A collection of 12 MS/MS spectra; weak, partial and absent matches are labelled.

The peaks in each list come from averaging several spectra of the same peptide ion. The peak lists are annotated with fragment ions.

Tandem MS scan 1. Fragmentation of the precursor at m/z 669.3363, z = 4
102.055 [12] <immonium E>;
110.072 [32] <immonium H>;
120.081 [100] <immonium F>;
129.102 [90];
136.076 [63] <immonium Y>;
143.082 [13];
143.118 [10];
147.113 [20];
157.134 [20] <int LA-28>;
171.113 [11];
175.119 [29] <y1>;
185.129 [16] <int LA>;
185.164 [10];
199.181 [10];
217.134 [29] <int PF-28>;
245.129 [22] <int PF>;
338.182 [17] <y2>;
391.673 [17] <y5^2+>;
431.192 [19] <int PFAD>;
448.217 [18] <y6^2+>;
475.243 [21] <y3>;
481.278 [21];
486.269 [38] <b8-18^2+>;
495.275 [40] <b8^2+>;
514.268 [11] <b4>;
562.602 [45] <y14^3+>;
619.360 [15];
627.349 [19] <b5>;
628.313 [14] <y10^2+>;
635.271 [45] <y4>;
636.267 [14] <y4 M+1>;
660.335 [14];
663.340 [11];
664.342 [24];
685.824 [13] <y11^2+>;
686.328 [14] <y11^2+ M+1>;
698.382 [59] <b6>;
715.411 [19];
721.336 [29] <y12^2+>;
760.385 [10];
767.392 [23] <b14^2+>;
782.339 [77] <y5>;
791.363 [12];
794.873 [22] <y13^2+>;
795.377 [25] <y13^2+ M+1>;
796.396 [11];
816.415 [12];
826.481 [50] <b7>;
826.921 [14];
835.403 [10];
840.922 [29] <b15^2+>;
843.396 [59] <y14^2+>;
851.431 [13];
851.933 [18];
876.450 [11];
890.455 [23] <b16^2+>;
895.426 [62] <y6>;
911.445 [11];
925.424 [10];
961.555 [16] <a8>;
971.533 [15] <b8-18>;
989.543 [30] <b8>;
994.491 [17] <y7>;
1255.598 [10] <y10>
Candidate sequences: {"LRDELAKYPFADGGFVLFC[+57.0215]HYR": "99%"}

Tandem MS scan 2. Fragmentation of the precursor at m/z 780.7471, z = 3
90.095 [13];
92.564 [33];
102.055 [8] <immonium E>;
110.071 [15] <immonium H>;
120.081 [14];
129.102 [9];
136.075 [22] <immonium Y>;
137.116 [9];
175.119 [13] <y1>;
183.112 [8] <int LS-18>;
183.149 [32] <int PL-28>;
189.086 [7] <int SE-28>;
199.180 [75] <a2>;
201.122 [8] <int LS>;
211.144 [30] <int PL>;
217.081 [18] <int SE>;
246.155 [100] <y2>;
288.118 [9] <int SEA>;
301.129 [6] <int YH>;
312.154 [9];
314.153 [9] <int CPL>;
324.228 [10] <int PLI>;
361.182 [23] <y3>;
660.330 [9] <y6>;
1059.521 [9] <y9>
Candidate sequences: {"LLLSEACPLILDYHVALDN[+0.9840]AR": "90%"}

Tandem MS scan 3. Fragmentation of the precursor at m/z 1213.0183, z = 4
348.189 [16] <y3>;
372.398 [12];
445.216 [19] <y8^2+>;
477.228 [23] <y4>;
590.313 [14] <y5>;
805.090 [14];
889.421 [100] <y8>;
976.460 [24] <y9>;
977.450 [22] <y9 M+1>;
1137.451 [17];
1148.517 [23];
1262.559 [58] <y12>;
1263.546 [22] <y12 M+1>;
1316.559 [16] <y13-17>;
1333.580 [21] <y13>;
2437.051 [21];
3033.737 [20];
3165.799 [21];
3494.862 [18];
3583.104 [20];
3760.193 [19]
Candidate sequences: {"LMNC[+57.0215]C[+57.0215]GGYLNHYGDYSSAQIAEGLNYTYGGWADGNSPSDIENSK": "60%", "other": "40%"}

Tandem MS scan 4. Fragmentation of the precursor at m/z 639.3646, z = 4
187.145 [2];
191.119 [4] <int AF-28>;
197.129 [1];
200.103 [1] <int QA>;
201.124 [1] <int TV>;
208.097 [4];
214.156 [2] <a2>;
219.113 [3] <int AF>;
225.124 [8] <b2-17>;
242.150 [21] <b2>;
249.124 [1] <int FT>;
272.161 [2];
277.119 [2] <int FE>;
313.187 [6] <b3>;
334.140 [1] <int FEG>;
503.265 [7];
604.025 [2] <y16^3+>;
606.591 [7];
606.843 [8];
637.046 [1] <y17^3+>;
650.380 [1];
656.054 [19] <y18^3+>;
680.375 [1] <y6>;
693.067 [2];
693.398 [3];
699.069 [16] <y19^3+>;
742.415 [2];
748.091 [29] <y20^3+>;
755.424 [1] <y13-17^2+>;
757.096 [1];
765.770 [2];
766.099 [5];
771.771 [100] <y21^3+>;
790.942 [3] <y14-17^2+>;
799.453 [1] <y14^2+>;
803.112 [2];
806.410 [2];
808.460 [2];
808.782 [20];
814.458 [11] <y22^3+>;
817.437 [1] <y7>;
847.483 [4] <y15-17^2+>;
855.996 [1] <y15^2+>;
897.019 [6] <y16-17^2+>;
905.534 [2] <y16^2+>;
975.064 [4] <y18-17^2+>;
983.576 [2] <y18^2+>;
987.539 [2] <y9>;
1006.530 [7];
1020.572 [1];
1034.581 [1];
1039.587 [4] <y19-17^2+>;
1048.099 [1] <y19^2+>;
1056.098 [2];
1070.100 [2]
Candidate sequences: {"LQAFEGVVIAIRNRGLHSAFTVR": "99%"}

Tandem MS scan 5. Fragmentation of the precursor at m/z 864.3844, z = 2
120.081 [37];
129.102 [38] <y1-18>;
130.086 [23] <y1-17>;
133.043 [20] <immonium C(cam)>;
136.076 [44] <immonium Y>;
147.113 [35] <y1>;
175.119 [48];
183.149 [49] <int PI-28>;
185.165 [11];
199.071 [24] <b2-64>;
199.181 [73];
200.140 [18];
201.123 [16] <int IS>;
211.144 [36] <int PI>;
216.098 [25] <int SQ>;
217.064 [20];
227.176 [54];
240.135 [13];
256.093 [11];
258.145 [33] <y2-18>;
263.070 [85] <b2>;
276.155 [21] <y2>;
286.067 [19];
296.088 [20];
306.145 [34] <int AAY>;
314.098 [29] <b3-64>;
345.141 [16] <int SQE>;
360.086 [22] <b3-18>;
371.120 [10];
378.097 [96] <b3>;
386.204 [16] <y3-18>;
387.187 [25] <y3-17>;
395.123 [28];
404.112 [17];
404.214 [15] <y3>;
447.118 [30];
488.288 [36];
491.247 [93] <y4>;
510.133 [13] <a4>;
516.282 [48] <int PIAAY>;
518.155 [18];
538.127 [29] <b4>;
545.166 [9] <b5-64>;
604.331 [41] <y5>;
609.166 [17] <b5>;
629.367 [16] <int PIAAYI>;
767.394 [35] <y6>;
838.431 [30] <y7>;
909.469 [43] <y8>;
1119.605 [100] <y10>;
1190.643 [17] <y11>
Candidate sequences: {"M[+15.9949]DDC[+57.0215]APIAAYISQEK": "99%"}

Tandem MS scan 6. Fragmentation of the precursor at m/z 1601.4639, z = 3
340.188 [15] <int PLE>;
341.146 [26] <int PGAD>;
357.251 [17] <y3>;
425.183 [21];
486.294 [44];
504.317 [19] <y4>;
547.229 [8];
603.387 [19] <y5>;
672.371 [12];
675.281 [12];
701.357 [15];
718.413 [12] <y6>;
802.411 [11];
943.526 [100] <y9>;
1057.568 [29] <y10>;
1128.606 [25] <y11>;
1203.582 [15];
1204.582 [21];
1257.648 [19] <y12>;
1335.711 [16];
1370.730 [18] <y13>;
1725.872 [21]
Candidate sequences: {"LVGQSFTVTVPDHNTQPLETFAAQYGQGLSNMLEANPGADVFLPK": "60%", "other": "40%"}

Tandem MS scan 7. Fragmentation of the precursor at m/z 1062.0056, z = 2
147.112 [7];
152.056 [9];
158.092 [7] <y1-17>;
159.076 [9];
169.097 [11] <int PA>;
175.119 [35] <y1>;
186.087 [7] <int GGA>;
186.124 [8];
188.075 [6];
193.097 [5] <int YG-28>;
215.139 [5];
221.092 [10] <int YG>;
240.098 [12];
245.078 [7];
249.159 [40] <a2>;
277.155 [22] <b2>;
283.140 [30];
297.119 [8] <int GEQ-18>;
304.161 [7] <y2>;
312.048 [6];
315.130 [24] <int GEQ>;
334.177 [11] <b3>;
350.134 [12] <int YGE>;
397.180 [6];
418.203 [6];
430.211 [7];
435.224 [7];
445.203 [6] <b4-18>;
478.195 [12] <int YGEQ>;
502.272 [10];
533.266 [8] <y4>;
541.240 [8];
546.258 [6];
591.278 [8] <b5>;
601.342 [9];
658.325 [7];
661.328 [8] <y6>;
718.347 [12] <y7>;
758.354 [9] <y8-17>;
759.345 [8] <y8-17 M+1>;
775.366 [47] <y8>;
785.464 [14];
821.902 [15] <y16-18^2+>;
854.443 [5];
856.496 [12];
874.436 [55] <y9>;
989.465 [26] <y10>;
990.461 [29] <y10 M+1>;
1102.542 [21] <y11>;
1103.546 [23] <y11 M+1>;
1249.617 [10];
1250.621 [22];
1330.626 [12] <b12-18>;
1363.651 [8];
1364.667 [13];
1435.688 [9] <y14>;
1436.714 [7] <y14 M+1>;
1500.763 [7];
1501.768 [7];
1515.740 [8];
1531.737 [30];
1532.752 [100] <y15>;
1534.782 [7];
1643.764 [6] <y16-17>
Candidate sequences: {"LYGEQPAN[+0.9840]FLDVGGGATQER": "99%"}

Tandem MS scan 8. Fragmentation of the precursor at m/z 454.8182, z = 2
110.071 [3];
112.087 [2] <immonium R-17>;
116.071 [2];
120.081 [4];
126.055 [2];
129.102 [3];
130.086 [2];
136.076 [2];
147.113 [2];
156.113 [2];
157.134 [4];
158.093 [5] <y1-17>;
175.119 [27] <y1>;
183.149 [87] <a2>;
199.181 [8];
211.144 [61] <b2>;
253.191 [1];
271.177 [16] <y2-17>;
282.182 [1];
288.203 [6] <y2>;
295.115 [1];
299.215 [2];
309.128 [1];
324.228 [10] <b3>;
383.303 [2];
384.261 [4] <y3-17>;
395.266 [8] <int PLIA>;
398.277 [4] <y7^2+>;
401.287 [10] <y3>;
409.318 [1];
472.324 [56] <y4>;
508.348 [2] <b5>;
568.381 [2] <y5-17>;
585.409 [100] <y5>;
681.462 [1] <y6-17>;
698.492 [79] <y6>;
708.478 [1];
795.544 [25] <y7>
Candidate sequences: {"LPLIAILR": "99%"}

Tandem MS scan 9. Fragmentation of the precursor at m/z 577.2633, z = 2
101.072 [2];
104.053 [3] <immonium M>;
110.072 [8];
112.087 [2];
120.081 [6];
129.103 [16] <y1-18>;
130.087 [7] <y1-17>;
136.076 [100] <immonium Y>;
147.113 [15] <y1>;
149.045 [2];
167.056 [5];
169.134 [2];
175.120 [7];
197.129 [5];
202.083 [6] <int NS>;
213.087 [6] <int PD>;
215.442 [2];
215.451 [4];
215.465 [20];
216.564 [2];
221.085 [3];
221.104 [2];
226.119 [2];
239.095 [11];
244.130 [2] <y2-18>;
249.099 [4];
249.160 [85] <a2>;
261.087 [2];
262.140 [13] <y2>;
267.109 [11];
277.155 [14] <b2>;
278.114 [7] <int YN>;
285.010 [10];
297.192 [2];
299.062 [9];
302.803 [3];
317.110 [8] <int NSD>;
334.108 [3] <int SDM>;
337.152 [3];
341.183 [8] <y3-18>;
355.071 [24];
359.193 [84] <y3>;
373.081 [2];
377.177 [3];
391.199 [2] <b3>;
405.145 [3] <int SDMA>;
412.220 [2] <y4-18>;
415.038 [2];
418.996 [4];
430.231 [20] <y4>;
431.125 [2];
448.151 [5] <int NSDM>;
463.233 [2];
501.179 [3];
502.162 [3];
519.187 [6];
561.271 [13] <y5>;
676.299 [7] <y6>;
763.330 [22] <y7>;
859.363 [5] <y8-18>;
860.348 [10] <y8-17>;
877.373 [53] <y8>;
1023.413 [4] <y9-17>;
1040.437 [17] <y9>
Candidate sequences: {"LYNSDMAPDK": "99%"}

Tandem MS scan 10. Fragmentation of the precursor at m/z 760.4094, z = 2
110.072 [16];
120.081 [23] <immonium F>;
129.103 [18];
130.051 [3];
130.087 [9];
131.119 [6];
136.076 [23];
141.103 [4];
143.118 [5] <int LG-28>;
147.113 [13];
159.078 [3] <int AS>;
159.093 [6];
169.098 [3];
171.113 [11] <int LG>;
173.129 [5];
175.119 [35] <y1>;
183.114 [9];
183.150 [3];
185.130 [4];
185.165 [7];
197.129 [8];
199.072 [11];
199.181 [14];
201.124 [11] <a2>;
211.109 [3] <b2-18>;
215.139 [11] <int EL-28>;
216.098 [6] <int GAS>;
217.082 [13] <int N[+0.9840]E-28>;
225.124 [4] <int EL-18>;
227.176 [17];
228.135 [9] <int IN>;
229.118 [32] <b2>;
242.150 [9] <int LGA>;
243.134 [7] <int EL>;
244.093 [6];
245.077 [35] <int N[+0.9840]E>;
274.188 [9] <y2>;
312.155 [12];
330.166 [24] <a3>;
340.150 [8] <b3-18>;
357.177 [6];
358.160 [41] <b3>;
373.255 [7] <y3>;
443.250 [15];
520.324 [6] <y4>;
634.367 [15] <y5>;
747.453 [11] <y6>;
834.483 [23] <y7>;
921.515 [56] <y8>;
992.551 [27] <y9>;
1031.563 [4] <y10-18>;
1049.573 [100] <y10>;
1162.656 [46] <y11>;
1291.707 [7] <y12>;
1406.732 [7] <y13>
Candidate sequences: {"LN[+0.9840]ELGASSINFVVR": "99%"}

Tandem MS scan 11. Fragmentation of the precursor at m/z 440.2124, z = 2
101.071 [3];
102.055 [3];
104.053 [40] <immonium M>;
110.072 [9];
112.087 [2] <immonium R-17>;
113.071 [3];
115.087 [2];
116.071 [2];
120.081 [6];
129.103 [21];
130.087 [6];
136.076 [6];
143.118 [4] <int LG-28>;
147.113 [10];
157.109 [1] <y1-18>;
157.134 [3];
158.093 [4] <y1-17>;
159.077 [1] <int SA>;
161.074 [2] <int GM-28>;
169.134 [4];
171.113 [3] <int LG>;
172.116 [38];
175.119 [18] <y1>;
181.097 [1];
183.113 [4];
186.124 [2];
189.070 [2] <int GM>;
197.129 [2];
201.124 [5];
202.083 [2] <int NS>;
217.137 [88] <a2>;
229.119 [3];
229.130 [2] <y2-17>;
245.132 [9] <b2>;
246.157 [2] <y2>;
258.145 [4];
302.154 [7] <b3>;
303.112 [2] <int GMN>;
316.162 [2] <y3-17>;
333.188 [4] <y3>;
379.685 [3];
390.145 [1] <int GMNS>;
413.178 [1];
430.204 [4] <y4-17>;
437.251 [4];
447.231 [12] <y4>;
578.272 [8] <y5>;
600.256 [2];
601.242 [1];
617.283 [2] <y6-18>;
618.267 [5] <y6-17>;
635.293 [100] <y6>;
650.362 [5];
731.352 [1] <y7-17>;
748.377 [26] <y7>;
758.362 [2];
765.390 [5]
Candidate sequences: {"MLGMNSAR": "99%"}

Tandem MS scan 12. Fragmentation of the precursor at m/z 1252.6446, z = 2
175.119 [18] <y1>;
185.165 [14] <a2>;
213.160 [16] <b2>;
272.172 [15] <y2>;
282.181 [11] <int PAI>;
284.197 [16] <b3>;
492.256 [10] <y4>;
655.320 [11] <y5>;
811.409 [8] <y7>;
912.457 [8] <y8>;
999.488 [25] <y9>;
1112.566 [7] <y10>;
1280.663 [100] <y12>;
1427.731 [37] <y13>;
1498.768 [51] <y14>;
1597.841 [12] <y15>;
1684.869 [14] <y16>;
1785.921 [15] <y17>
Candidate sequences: {"LVAANSYTSVAFPAISTGVYGYPR": "99%"}

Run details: Species sampled: Escherichia coli. Fragmentation: HCD.